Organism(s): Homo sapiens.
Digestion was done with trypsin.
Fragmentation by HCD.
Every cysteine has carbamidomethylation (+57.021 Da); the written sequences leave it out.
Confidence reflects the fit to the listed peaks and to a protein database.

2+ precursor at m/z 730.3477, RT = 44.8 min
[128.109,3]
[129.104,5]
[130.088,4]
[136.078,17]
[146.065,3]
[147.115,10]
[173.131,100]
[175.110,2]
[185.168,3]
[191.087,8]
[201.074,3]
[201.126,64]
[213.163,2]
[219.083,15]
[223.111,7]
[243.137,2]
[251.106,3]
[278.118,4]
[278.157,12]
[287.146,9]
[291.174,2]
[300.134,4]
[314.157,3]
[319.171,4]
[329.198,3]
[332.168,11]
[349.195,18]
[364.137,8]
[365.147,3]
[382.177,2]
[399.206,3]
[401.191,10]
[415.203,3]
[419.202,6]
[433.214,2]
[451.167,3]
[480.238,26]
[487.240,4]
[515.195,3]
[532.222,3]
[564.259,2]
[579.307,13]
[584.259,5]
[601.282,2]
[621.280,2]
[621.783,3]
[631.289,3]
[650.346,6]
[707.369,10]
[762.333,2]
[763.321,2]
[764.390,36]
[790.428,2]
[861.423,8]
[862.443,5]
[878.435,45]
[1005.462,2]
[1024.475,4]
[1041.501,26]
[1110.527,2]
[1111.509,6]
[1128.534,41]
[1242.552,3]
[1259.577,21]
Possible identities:
* SIMSYNGGAVMAMK (confidence 0.99)
Theoretical neutral mass: 1458.6669 Da
Mass error: +9.5 ppm
Bonds covered: 12 of 13
Protein: Proteasome subunit beta type-3 (PSMB3, P49720)
Location: 2-15
Precursor neutral mass: 1458.681 Da
Order not shown by the fragments: S1-I2
Ion assignments: 129.104 is y1-H2O+ | 130.088 is y1-NH3+ | 136.078 is imm Y | 147.115 is y1+ | 173.131 is a2+ | 191.087 is internal-MS-CO | 201.074 is internal-MS-H2O | 201.126 is b2+ | 219.083 is internal-MS | 223.111 is internal-SY-CO | 251.106 is internal-SY | 278.118 is internal-YN | 278.157 is y2+ | 300.134 is internal-NGGA | 314.157 is b3-H2O+ | 332.168 is b3+ | 349.195 is y3+ | 401.191 is b4-H2O+ | 419.202 is b4+ | 480.238 is y4+ | 564.259 is b5-H2O+ | 579.307 is y5+ | 621.280 is y12-H2O++ | 621.783 is y12-NH3++ | 650.346 is y6+ | 707.369 is y7+ | 764.390 is y8+ | 878.435 is y9+ | 1024.475 is y10-NH3+ | 1041.501 is y10+ | 1110.527 is y11-H2O+ | 1111.509 is b11+ | 1128.534 is y11+ | 1242.552 is y12-NH3+ | 1259.577 is y12+